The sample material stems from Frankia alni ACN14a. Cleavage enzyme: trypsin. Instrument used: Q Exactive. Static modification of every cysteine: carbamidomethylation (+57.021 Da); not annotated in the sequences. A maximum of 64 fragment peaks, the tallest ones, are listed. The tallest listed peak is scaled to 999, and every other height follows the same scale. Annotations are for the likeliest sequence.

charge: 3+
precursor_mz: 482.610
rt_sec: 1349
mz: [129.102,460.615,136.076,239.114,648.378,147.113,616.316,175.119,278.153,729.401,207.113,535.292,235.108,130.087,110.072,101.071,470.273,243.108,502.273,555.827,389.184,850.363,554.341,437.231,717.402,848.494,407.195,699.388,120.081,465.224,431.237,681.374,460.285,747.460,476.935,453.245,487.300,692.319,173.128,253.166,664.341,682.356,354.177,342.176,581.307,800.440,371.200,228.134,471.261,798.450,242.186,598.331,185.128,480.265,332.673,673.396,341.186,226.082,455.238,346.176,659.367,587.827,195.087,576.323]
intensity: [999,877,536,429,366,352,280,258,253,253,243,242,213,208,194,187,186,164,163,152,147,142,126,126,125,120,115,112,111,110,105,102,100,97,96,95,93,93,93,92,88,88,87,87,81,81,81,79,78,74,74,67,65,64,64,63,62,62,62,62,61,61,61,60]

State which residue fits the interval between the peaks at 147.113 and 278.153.
Spacing 131.040 -> methionine (M), residue mass 131.040.

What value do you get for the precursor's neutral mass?
The neutral mass is 1444.808 Da, from (m/z − 1.00728) × 3.

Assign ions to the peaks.
147.113 → y1 +K
278.153 → y2 +M
407.195 → y3 +E
535.292 → y4 +K
648.378 → y5 +I
848.494 → y7 +TV
659.367 → y11 2+
371.200 → b3 +KNQ
470.273 → b4 +V
598.331 → b5 +Q
699.388 → b6 +T
798.450 → b7 +V
129.102 → y1-H2O
130.087 → y1-NH3
389.184 → y3-H2O
480.265 → y8-NH3 2+
354.177 → b3-NH3
453.245 → b4-NH3
581.307 → b5-NH3
681.374 → b6-H2O
682.356 → b6-NH3
341.186 → b6-H2O 2+
576.323 → b10-NH3 2+
476.935 → prec-NH3 3+
342.176 → NQV internal
101.071 → Imm-Q

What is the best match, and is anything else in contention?
1. KNQVQTVIKEMK 0.99
Likely also present: YALNAANAR, charge 2, m/z 482.25; its peaks: y1 175.119, b2 235.108, y4 431.237, y5 502.273, y6 616.316, y7 729.401, y8 800.440